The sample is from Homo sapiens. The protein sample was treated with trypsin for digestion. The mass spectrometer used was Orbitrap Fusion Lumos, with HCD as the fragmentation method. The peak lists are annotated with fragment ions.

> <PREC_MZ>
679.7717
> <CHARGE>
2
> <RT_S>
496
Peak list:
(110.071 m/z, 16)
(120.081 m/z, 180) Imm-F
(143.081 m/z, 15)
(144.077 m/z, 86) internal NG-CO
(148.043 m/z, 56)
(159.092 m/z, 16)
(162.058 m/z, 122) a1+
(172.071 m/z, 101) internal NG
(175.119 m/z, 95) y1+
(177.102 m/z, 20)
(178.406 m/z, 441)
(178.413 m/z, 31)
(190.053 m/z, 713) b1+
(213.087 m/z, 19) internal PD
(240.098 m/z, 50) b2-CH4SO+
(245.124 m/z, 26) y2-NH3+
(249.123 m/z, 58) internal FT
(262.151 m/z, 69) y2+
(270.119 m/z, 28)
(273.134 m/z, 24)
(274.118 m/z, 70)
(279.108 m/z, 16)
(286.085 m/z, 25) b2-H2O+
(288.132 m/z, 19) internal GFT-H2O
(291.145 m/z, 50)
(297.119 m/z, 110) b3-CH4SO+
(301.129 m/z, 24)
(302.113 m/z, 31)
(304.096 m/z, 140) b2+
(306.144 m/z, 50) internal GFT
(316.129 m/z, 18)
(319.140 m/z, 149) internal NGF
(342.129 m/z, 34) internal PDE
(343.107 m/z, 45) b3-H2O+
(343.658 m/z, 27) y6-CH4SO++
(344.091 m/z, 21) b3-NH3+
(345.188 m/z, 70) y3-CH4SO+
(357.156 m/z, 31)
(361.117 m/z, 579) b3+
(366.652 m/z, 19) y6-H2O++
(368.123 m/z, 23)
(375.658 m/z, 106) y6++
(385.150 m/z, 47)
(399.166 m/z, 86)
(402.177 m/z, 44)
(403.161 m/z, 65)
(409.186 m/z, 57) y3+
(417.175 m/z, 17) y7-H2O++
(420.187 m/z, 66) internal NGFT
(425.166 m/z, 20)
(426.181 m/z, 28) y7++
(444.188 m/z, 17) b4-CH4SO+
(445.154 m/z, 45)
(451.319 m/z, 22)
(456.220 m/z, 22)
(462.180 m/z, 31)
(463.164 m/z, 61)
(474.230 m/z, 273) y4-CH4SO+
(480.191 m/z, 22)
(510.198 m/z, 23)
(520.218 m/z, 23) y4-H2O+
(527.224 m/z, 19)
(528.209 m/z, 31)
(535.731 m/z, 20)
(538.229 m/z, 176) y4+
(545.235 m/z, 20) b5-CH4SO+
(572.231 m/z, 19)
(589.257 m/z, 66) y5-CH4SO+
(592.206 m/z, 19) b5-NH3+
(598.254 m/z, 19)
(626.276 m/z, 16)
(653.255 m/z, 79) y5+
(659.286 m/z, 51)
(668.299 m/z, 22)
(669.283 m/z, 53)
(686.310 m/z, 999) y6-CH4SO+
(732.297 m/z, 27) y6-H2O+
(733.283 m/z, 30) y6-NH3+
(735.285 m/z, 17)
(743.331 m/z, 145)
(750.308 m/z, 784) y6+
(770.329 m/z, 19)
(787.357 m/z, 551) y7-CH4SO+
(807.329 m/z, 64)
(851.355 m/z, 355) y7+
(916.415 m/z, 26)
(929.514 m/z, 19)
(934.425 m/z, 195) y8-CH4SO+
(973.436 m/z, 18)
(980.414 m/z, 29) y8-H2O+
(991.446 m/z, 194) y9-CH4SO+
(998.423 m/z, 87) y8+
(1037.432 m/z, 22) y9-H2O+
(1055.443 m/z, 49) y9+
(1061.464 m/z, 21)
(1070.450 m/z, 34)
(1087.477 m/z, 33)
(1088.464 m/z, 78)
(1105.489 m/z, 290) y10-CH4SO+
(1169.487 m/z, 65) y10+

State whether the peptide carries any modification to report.
Yes. Mods: acetylation on the N-terminus, oxidation on M1 and oxidation on M9.

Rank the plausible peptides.
(+42.01)-M(+15.99)NGFTPDEM(+15.99)SR - almost certain

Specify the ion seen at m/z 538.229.
m/z: 538.229 | Ion: y4+ | Description: the last 4 residues (EMSR), charge 1+

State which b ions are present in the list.
b1, b2 and b3.

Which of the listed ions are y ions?
y1, y2, y3, y4, y5, y6, y7, y8, y9 and y10.